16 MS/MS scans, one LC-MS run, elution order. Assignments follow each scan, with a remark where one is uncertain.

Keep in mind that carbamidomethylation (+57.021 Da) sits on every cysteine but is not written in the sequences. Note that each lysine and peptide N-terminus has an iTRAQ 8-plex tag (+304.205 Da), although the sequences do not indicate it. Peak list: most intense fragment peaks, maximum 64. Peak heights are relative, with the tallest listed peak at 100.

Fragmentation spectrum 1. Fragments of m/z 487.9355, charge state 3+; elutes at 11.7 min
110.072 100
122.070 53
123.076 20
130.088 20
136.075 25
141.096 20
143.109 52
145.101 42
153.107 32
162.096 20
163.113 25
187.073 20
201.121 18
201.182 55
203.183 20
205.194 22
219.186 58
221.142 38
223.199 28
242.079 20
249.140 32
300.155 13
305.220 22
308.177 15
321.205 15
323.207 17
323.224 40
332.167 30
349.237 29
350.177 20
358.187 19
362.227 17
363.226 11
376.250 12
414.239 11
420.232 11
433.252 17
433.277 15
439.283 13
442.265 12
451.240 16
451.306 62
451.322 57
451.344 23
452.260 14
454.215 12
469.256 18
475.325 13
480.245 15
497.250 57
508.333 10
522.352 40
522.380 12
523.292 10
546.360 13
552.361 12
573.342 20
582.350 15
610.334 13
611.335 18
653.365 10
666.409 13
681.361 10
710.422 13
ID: no confident match

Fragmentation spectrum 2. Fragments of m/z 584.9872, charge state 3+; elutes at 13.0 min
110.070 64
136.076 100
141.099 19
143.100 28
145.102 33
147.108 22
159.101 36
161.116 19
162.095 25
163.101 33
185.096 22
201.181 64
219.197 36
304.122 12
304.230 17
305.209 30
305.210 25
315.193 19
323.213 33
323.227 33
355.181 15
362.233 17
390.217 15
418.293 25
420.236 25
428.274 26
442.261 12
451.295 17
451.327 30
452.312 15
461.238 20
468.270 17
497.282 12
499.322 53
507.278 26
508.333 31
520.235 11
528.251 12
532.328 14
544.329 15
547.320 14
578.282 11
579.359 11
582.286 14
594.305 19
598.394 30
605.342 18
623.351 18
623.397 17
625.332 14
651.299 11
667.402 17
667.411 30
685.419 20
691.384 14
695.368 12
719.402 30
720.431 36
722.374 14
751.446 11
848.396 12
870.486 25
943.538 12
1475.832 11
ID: no confident match

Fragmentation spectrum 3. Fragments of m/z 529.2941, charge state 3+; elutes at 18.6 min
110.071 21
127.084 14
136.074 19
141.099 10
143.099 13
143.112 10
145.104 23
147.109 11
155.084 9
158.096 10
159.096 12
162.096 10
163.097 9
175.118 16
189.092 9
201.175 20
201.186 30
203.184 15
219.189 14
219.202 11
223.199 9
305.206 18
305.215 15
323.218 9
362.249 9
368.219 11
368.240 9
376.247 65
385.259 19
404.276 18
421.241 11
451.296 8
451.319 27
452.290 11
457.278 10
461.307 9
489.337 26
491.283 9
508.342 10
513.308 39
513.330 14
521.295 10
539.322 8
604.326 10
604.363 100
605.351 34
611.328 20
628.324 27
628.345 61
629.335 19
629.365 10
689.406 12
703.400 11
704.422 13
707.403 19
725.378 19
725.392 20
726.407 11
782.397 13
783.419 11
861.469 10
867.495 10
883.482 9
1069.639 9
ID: not identified

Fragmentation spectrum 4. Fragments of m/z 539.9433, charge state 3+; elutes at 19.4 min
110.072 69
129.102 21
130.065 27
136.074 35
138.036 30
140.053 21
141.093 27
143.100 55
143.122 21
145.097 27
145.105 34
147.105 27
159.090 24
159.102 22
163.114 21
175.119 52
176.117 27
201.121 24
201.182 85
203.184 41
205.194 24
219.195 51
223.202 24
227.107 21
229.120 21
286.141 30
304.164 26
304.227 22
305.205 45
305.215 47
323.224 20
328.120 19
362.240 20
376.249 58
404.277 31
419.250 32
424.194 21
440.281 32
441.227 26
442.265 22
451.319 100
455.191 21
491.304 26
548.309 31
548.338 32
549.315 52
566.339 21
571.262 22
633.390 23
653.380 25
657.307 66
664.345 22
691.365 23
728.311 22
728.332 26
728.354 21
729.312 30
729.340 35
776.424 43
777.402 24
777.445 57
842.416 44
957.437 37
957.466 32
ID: WGIDLASEHER via the M+1 peak [0.90]
Bond coverage: 8 of 10
What each peak is: Imm-H (110.072), Imm-W (159.090), y1 (175.119), y2-H2O (286.141), y2 (304.164), tag ion (305.215), y3-NH3 (424.194), y3 (441.227), b1 (491.304), b2 (548.309), b2 M+1 (549.315), a3 (633.390), y5 (657.307), y6 (728.332), y6 M+1 (729.340), b4 (776.424)

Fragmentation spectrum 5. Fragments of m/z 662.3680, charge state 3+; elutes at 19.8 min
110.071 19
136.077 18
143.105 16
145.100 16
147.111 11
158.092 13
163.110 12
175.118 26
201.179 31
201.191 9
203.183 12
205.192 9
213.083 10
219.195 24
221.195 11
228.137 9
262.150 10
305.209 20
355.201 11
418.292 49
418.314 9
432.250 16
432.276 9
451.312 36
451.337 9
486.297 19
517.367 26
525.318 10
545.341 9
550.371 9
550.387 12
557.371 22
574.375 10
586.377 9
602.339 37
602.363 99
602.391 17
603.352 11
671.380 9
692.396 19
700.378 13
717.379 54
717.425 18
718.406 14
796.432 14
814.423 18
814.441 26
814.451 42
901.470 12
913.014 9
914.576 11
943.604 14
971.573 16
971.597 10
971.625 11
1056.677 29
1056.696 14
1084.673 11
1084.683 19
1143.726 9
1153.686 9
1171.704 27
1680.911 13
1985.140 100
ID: MENYMALLIGLLGSR [0.85]
Bond coverage: 5 of 14
What each peak is: Imm-Y (136.077), y1-NH3 (158.092), y1 (175.118), y2 (262.150), tag ion (305.209), y4 (432.250), y5 (545.341), y6 (602.363)

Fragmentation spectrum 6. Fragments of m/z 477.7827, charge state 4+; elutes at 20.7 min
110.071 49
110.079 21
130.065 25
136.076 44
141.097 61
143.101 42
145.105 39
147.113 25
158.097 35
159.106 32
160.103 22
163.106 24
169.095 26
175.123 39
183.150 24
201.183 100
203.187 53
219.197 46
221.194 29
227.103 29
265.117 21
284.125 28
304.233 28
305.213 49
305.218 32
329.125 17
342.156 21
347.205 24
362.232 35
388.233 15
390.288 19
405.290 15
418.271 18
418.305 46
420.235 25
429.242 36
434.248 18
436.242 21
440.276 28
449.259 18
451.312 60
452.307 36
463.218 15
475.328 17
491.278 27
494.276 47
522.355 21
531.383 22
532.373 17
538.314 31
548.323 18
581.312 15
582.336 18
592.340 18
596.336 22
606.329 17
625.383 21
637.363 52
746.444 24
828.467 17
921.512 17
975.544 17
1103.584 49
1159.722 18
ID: LGRDVEEIGIAK [0.90]
Bond coverage: 7 of 11
What each peak is: tag ion (305.213), a1 (390.288), b1 (418.305), y1 (451.312), y1 M+1 (452.307), b2 (475.328), y2 (522.355), b9++ (637.363), b4 (746.444), b5-NH3 (828.467), b7 (1103.584)

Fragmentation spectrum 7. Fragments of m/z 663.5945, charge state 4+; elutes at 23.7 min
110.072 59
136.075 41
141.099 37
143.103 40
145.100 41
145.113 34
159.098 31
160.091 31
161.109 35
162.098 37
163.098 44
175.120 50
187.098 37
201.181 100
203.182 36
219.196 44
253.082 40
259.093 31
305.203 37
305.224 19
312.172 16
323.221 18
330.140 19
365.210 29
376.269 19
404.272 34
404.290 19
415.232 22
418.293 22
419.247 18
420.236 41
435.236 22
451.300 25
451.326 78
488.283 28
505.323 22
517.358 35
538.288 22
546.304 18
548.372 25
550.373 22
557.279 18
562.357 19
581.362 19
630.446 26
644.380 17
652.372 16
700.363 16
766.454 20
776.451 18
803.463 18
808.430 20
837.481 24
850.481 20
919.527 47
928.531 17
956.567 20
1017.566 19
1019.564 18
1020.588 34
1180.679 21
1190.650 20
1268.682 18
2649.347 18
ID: unidentified

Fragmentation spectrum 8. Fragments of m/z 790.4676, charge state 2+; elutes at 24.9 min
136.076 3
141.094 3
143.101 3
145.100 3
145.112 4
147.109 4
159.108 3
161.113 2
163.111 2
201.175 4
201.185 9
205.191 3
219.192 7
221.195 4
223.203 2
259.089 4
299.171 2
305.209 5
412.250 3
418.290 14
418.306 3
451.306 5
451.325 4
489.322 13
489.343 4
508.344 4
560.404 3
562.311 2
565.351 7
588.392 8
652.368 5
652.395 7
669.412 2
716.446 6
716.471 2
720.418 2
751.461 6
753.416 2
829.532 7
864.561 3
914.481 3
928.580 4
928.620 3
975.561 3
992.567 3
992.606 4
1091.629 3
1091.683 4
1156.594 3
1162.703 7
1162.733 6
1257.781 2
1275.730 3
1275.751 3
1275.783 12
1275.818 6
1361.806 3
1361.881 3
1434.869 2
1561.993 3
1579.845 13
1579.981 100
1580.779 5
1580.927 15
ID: IAVMCIHK [0.80]
What each peak is: b1 (418.290), y1 (451.325), b2 (489.343), a3 (560.404), b3 (588.392), b6 (992.567), y6 (1091.629)

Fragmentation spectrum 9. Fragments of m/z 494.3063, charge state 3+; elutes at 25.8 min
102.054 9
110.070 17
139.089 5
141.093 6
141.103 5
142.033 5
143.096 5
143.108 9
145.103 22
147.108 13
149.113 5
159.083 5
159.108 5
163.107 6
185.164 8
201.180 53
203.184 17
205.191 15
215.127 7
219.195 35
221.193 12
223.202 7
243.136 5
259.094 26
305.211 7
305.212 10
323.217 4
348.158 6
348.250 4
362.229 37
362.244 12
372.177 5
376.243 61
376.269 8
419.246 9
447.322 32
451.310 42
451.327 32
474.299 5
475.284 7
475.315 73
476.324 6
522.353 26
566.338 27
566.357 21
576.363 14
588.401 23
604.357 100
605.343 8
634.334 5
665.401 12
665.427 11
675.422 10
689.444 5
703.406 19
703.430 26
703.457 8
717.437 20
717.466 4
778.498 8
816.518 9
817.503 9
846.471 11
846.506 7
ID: AVLEELAK [0.85] / GLEIEAIK [0.10]
Bond coverage: 7 of 7
What each peak is under the best match: Imm-E (102.054), tag ion (305.211), a1 (348.250), LEE internal (372.177), b1 (376.243), a2 (447.322), y1 (451.310), b2 (475.315), b2 M+1 (476.324), y2 (522.353), b3 (588.401), a4 (689.444), b4 (717.437), b5 (846.471)
Probably mixed in: GLEVLVDK (3+, m/z 494.31): y2 (566.338), b3 (604.357), y3 (665.401), b4 (703.430), y4 (778.498)

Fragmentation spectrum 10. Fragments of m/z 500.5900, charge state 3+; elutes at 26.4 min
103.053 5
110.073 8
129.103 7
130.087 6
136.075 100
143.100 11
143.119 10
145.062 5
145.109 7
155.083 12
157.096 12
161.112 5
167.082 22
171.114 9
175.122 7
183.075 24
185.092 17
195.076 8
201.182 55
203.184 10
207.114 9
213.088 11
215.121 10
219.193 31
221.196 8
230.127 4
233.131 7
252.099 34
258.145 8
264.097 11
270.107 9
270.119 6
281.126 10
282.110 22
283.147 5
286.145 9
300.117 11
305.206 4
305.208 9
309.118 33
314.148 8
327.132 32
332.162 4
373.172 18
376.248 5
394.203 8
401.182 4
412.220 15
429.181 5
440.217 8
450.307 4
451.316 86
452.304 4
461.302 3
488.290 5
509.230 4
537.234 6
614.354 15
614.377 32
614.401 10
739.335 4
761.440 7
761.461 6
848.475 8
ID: not identified

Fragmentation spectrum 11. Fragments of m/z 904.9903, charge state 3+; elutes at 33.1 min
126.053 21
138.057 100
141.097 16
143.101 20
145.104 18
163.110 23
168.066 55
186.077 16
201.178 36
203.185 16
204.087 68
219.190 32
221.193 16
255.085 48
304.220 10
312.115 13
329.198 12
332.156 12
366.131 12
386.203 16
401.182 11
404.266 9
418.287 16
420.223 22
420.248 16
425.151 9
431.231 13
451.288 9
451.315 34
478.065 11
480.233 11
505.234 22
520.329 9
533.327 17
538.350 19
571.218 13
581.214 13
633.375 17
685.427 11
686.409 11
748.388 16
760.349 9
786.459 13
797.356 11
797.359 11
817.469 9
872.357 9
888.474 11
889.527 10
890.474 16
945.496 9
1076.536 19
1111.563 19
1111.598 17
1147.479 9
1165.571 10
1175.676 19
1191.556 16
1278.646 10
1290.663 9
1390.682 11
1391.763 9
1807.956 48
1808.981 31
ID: no peptide assigned

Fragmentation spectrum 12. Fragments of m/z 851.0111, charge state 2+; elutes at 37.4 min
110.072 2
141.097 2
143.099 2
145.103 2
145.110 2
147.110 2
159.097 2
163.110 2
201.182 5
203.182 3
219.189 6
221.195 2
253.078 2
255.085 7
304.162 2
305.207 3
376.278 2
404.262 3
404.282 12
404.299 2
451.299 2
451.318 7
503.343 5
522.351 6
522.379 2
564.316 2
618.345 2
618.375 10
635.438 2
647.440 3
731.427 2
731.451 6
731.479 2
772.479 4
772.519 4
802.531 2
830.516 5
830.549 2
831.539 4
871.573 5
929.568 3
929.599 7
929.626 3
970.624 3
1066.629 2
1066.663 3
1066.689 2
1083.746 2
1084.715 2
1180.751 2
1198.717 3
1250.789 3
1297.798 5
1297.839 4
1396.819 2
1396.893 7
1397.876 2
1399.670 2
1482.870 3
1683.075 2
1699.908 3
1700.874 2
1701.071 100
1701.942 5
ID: VAFPPLHPSK [0.60]
What each peak is: Imm-H (110.072), tag ion (305.207), a1 (376.278), b1 (404.282), y1 (451.318), y3-NH3 (618.375), y4 (772.479), b6 (929.568), b7 (1066.629), y9 (1297.798)

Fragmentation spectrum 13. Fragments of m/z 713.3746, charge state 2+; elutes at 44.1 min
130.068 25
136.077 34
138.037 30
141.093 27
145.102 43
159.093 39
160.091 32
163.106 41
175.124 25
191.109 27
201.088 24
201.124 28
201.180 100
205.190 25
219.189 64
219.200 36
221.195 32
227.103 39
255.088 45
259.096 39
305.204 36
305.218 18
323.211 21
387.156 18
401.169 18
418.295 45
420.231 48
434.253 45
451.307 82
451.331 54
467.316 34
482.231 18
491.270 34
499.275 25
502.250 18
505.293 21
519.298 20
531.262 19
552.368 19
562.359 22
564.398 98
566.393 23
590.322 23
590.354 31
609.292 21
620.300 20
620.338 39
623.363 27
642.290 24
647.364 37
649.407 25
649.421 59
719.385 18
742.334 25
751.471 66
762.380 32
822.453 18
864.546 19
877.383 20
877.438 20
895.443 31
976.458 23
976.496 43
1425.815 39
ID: no confident match

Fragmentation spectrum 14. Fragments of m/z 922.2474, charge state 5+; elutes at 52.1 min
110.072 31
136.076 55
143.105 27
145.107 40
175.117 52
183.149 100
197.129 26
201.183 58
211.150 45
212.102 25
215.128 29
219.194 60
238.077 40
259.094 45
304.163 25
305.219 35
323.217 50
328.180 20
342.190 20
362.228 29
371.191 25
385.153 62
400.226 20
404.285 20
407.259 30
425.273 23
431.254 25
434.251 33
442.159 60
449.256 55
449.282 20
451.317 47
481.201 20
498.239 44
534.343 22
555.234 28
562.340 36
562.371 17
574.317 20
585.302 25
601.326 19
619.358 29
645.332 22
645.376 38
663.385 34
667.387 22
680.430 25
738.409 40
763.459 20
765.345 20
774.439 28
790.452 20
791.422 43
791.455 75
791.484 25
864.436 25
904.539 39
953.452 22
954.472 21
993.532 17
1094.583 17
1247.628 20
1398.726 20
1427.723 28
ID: no confident match

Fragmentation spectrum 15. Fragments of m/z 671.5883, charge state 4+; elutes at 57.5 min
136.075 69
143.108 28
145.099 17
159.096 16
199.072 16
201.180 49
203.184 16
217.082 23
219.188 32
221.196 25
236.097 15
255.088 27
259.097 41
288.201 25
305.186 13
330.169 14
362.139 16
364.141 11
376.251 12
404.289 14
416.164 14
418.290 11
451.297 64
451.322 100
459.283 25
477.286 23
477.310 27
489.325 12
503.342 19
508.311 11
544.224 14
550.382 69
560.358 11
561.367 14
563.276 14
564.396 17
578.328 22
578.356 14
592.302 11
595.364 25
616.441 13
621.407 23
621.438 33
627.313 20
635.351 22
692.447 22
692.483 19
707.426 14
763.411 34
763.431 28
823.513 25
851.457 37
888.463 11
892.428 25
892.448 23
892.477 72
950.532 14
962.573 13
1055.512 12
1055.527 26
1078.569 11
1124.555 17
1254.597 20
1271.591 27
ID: unidentified

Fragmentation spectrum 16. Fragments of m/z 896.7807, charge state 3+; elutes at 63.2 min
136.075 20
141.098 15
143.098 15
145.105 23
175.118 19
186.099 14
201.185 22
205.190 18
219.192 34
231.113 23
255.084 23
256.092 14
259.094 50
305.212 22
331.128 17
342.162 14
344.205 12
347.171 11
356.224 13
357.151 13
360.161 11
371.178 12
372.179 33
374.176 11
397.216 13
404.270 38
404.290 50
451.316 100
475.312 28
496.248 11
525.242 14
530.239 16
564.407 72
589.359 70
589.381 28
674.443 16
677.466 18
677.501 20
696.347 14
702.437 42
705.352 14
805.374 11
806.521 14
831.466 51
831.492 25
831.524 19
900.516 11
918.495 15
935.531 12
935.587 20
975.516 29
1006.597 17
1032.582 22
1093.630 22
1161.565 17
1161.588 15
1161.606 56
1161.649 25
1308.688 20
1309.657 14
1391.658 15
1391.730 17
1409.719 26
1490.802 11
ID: no reliable match

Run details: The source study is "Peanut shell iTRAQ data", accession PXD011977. Sample source (organism): Arachis hypogaea. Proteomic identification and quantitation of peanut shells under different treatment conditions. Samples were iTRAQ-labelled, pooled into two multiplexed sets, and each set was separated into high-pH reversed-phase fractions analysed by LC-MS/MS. Conditions of this sample: run type: fraction series; material: shell; extract: high-pH reversed-phase peptide fraction; itraq channels: mixed treatment conditions. Digest: trypsin. The data come from TripleTOF 5600.